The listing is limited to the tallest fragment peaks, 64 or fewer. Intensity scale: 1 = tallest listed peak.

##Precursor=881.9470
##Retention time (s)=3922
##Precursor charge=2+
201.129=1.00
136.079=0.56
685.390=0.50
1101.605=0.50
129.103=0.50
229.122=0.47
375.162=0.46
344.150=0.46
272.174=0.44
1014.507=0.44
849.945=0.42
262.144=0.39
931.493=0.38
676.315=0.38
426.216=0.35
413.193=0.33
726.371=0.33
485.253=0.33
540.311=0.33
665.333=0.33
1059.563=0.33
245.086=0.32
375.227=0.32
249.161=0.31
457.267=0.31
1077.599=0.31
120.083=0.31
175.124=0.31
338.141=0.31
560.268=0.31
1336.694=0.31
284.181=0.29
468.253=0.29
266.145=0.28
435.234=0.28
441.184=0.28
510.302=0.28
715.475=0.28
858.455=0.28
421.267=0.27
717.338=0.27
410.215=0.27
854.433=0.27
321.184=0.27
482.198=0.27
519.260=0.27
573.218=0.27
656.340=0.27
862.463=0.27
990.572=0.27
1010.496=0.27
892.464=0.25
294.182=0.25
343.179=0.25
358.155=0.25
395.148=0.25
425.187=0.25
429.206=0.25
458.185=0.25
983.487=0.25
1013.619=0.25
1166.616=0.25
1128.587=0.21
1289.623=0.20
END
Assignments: 129.103: y(1)-H2O, 229.122: b(2), 262.144: y(2), 344.150: b(3), 375.227: y(3), 458.185: b(4), 573.218: b(5), 685.390: y(6)-CH4SO, 862.463: y(7), 990.572: y(8), 1014.507: b(9), 1077.599: y(9)
Interpretation: DLDNDLSKLNM[Oxidation]LLDK
Confidence: high
Elemental formula: C74H127N19O28S
Calculated monoisotopic mass: 1761.8819 Da
Precursor mass error: -1.4 ppm
Intensity explained: 21%
Bond coverage: 10 of 14
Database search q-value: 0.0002
Protein match: Coiled-coil domain-containing protein 40 (Ccdc40, Q8BI79)
Taxon: Mus musculus

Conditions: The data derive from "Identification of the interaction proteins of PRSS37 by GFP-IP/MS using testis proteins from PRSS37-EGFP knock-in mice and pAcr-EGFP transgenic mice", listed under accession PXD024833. This sample is of Mus musculus origin. Sample details: material: testis; genotype: pAcr-EGFP transgenic; extract: anti-GFP immunoprecipitation. Proteolysis was carried out with trypsin. Instrument used: TripleTOF 5600.